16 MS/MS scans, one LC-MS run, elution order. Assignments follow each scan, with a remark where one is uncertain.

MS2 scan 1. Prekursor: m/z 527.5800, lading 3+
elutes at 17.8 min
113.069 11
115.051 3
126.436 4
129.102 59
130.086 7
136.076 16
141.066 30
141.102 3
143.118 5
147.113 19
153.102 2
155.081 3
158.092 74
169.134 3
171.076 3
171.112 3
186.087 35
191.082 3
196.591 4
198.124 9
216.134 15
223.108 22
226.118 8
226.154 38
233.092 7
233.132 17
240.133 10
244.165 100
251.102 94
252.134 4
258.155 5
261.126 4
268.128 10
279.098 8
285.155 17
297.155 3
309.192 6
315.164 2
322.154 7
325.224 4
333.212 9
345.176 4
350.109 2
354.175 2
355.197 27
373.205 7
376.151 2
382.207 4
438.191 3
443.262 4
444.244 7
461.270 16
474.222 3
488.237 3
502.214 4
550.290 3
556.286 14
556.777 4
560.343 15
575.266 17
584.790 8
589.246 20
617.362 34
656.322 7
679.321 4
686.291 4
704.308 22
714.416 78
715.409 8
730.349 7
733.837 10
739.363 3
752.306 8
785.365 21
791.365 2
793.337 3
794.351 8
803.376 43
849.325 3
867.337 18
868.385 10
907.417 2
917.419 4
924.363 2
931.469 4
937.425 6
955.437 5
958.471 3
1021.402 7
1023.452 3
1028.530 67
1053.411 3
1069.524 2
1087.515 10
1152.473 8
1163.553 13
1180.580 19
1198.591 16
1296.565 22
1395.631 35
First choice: not identified
Some peaks fit a peptide that may have been co-isolated: DYSKEEDPGVQSVK, charge 3, m/z 527.59; its peaks: y1 = 147.113, b2 = 279.098, y3 = 333.212, y4 = 461.270, y5 = 560.343, y6 = 617.362, y7 = 714.416, b6 = 752.306, b7 = 867.337

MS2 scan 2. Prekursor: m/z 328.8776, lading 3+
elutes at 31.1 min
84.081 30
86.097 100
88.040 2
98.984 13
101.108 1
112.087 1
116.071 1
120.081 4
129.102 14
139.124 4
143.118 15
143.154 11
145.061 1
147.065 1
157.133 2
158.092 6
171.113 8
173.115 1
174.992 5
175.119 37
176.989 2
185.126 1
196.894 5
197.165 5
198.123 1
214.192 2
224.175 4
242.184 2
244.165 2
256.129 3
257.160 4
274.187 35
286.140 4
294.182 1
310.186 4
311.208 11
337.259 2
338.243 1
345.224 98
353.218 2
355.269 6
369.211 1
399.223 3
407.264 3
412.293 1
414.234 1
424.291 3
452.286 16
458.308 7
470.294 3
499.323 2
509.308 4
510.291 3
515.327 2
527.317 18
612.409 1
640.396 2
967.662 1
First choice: no confident match

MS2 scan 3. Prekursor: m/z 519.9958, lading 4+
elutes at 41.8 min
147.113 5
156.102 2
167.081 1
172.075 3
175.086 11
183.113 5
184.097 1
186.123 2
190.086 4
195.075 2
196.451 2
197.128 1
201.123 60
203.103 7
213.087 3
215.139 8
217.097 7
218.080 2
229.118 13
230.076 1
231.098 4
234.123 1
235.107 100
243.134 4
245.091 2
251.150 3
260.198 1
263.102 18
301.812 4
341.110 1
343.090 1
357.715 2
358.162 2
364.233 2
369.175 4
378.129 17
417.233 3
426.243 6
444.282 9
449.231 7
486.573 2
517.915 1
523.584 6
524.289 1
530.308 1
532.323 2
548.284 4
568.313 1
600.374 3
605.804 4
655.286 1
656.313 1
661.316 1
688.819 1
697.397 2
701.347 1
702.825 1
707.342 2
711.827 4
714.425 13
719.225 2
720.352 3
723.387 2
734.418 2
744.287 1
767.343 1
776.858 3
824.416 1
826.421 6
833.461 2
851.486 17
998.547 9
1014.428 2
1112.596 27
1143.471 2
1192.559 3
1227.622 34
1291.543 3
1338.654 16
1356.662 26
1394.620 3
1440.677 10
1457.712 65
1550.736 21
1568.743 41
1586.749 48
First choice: no confident match

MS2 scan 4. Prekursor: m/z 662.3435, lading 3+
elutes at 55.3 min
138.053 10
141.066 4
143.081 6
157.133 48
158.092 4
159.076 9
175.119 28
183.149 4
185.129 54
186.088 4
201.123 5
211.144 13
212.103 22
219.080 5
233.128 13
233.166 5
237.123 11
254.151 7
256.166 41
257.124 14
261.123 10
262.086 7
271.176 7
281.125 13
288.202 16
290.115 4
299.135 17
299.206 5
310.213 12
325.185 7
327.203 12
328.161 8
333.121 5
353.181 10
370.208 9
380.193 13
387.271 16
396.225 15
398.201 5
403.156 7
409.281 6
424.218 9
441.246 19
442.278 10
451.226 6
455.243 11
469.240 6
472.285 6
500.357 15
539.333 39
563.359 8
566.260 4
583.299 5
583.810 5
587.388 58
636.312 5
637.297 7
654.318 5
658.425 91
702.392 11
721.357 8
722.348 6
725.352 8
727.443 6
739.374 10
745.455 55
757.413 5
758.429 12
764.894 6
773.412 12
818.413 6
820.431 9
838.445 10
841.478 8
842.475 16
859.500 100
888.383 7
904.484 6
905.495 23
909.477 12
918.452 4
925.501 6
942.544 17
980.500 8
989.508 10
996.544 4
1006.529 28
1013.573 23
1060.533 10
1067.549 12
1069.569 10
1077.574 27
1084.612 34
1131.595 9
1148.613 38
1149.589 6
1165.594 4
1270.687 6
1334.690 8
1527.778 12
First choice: unidentified
Some peaks fit a peptide that may have been co-isolated: ALAANPNSVAAM(+15.99)NSASLVLR, charge 3, m/z 662.69; its peaks: y1 = 175.119, b2 = 185.129, b3 = 256.166, y2 = 288.202, b4 = 327.203, y3 = 387.271, b5 = 441.246, y4 = 500.357, y5 = 587.388, y6 = 658.425, b8 = 739.374, y7 = 745.455, b9 = 838.445, y8 = 859.500, b10 = 909.477, y9 = 1006.529, y10 = 1077.574, y11 = 1148.613

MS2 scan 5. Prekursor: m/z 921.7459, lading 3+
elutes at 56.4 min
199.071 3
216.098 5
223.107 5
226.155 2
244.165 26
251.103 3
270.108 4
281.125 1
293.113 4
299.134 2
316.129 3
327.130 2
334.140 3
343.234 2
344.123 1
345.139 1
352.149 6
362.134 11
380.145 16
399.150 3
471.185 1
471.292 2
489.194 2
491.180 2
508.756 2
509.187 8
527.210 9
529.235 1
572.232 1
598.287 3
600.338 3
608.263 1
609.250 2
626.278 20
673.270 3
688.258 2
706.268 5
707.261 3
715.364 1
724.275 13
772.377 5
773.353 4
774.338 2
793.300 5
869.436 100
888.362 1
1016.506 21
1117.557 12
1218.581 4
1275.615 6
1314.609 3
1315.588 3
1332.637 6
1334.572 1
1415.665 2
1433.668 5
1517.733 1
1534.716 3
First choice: unknown

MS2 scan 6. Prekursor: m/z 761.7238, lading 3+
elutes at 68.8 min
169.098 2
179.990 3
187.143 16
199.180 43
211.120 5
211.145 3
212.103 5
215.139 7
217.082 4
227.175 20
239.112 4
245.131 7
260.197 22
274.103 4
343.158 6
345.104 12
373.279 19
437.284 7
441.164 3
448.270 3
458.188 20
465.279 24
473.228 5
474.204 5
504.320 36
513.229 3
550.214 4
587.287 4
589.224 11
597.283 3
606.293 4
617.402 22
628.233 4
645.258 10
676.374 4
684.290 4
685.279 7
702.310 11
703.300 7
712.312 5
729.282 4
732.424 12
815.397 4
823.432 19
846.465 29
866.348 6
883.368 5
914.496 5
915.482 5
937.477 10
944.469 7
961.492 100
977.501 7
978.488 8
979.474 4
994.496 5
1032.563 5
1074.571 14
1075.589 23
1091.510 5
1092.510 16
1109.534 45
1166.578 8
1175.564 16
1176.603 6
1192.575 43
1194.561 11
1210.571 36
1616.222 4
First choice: no reliable match
Some peaks fit a peptide that may have been co-isolated: IITHPNFNGNTLDNDIMLIK, charge 3, m/z 761.73; its peaks: b2 = 227.175, y2 = 260.197, y3 = 373.279, b4 = 465.279, y4 = 504.320, y5 = 617.402, b6 = 676.374

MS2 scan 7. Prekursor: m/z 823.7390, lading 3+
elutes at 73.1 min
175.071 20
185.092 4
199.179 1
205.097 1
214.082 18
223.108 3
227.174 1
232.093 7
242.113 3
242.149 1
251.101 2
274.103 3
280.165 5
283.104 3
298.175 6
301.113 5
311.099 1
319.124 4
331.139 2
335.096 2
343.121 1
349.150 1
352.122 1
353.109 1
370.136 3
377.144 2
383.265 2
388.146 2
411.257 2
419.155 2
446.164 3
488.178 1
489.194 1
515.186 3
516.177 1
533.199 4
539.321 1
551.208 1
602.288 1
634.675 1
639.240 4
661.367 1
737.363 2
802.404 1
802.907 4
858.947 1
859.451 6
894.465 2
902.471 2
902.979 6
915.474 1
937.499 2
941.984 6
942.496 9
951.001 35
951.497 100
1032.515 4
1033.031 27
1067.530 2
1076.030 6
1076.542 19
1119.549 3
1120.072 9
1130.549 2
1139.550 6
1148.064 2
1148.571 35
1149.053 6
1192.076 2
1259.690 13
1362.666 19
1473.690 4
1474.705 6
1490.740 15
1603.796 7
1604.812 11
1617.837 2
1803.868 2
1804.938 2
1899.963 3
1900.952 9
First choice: not identified

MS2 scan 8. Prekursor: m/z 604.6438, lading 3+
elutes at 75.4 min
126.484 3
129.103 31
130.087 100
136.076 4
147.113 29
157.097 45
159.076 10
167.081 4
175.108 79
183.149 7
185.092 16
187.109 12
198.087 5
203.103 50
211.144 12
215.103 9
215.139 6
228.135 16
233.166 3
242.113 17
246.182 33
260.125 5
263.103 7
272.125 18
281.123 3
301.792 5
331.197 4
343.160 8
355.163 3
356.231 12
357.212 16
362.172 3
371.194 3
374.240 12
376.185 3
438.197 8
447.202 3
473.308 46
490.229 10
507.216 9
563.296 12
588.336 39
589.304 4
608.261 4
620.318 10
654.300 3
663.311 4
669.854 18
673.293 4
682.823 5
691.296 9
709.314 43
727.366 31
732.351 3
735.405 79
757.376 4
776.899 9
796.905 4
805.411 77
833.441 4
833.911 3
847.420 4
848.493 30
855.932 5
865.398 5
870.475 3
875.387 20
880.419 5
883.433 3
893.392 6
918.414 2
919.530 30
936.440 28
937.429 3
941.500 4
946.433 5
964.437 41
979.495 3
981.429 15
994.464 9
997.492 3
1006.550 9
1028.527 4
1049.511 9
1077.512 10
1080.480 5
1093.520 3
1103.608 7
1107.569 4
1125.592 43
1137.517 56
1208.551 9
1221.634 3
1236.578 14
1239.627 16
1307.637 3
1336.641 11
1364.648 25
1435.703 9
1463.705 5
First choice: not identified

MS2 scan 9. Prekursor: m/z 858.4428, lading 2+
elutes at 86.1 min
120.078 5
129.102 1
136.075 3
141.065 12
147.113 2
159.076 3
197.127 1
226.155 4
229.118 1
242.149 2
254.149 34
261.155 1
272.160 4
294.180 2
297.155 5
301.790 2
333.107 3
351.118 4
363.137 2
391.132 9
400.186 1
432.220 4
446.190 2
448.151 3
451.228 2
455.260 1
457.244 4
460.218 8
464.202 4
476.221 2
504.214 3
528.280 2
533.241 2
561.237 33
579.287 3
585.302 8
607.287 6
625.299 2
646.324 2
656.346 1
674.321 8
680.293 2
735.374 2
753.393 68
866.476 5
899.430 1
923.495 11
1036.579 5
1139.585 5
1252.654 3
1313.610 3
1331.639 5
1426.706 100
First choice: not identified

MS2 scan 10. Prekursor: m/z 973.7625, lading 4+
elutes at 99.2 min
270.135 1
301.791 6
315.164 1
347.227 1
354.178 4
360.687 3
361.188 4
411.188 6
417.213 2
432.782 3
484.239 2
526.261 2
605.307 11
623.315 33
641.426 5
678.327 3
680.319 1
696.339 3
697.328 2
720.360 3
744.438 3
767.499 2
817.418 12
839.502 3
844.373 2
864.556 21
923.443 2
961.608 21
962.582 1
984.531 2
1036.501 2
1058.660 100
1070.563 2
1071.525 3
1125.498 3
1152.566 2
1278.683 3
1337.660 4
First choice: unassigned

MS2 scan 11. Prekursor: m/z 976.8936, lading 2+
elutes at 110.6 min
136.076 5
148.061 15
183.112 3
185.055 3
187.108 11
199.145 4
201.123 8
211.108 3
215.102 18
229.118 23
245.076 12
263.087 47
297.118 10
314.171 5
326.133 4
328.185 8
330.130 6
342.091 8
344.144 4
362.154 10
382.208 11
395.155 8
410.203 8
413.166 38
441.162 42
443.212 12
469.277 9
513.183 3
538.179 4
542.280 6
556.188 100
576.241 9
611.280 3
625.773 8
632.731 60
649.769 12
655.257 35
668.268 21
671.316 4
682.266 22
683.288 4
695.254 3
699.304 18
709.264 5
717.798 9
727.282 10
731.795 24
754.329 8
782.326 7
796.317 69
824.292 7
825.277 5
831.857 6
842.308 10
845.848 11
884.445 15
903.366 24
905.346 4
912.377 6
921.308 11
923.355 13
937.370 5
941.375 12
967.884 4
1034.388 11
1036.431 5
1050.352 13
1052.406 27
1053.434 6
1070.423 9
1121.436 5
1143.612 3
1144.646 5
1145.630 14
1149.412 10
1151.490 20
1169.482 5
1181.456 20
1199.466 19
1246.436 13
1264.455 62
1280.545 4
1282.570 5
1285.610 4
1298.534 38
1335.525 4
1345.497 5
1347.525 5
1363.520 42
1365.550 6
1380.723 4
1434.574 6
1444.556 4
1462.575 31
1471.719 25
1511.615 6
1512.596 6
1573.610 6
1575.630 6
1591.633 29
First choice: unknown

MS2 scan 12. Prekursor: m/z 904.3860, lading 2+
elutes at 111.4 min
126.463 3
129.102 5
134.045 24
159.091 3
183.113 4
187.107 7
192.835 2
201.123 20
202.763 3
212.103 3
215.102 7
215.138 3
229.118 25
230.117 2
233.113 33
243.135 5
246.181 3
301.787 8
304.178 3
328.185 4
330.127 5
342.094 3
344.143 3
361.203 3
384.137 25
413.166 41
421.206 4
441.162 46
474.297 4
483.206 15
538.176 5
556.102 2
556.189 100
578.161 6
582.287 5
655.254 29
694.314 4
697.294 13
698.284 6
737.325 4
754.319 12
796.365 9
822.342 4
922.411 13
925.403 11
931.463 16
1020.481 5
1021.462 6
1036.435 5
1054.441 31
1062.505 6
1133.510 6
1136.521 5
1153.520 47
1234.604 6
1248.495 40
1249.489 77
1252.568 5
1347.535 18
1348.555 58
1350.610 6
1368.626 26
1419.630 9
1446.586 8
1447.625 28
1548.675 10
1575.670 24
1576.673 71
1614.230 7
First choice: no peptide assigned

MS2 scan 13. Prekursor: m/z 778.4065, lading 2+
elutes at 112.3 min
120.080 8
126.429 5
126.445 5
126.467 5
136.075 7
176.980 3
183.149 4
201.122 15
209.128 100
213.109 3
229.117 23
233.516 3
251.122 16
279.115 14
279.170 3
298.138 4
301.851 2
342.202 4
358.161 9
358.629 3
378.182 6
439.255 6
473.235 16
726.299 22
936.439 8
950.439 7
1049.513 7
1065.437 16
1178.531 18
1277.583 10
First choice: unassigned

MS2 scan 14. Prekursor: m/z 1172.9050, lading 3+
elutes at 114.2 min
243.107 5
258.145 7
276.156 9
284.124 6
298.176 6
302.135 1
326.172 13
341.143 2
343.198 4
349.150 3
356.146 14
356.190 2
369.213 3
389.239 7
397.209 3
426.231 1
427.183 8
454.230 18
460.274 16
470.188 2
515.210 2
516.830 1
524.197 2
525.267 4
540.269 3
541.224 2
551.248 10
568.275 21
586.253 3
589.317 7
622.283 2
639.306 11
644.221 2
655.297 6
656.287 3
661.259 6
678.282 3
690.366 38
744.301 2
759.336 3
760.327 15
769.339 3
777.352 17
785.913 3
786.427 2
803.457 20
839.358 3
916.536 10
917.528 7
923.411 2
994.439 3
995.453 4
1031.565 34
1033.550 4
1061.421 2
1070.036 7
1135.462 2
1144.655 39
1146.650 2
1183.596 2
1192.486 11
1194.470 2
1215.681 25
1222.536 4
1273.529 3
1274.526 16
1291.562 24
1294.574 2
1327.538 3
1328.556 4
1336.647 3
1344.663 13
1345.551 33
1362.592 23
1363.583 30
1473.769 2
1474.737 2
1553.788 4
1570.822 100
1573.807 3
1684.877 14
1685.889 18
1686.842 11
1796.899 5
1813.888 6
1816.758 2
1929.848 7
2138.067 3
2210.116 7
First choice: no confident match

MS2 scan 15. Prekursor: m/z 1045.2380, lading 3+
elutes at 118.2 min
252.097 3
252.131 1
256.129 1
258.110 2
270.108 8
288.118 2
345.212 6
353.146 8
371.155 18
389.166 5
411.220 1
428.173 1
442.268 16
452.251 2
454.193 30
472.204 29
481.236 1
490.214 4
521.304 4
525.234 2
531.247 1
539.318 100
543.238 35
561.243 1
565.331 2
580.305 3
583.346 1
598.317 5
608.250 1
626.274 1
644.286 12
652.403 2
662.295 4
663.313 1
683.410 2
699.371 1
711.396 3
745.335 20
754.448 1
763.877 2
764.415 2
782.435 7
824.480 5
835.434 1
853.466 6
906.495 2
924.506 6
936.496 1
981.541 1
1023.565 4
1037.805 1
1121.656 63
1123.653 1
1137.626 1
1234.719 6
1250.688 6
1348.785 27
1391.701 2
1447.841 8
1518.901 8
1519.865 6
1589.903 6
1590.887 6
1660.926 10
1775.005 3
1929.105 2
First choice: unknown

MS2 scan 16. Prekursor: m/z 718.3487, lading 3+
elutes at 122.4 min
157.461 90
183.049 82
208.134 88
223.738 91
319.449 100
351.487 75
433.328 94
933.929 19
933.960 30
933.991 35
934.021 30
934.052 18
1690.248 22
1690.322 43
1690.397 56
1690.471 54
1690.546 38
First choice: not identified

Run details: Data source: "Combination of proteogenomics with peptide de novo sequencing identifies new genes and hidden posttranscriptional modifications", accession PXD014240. The biological source of the sample is Sordaria macrospora. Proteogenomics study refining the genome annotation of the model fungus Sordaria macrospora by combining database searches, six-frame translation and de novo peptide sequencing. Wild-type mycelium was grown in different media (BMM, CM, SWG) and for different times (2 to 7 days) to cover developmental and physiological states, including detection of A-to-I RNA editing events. The enzyme used for digestion was trypsin.